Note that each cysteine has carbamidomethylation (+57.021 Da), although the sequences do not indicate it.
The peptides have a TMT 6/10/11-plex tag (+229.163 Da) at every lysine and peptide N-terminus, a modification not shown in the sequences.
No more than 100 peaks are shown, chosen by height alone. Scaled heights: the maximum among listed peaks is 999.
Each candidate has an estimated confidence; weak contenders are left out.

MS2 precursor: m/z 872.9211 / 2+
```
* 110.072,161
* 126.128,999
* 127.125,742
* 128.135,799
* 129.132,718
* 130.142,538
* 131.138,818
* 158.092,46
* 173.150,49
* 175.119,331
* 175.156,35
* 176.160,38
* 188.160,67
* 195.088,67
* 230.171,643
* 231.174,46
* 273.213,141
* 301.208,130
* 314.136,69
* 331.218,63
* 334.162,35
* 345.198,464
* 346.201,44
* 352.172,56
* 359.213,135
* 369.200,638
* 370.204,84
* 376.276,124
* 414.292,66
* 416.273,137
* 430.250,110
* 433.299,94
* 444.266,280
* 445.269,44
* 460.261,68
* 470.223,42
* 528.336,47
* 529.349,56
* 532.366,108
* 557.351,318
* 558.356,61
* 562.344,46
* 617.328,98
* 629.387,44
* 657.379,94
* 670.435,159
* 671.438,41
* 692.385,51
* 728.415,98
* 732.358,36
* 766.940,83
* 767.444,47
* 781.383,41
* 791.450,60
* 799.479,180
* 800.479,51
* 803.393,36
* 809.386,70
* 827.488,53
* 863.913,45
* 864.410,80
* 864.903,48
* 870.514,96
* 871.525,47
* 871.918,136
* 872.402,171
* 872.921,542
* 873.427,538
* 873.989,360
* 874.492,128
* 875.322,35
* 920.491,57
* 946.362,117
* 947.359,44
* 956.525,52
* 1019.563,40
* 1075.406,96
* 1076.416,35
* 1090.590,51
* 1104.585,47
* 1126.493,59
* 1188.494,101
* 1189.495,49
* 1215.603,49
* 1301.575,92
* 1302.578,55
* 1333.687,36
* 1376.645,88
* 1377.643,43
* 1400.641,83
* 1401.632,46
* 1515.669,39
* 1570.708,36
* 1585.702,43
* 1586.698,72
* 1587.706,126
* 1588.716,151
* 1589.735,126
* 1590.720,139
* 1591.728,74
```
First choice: DVLLEACCADGHR (prob. 0.99)
PTMs: only the fixed ones | Error: +2.4 ppm | Bond coverage: 8 of 12 | Organism: Homo sapiens | Measured neutral mass: 1743.828 Da | Peptide ends: one end was not made by the enzyme | Order taken from the database: C7-D10, G11-H12
Peak annotations:
- Imm-H, 110.07
- reporter, 126.13
- reporter, 127.13
- reporter, 128.14
- reporter, 129.13
- reporter, 130.14
- reporter, 131.14
- y1-NH3, 158.09
- y1, 175.12
- internal GH, 195.09
- whole tag, 230.17
- whole tag isotope, 231.17
- b1, 345.20
- b1 isotope, 346.20
- y3-NH3, 352.17
- y3, 369.20
- y3 isotope, 370.20
- a2, 416.27
- b2, 444.27
- b2 isotope, 445.27
- b3, 557.35
- b3 isotope, 558.36
- b4, 670.44
- b4 isotope, 671.44
- b5, 799.48
- b5 isotope, 800.48
- precursor-H2O++, 863.91
- precursor-NH3++, 864.41
- b6, 870.51
- b6 isotope, 871.53
- precursor++, 872.92
- precursor++ isotope, 873.43
- y7, 875.32
- y8, 946.36
- y8 isotope, 947.36
- y9, 1075.41
- y9 isotope, 1076.42
- y10, 1188.49
- y10 isotope, 1189.50
- y11, 1301.58
- y11 isotope, 1302.58
- b10, 1376.65
- b10 isotope, 1377.64
- y12, 1400.64

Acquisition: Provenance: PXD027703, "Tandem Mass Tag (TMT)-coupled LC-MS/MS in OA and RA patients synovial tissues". Sample: Homo sapiens. Sample details: run type: fraction series; material: synovial tissue; mixed groups: rheumatoid arthritis pools and osteoarthritis pools; extract: high pH reversed-phase peptide fraction. Proteolysis: trypsin. For these measurements the instrument was Q Exactive and fragmentation was done by HCD.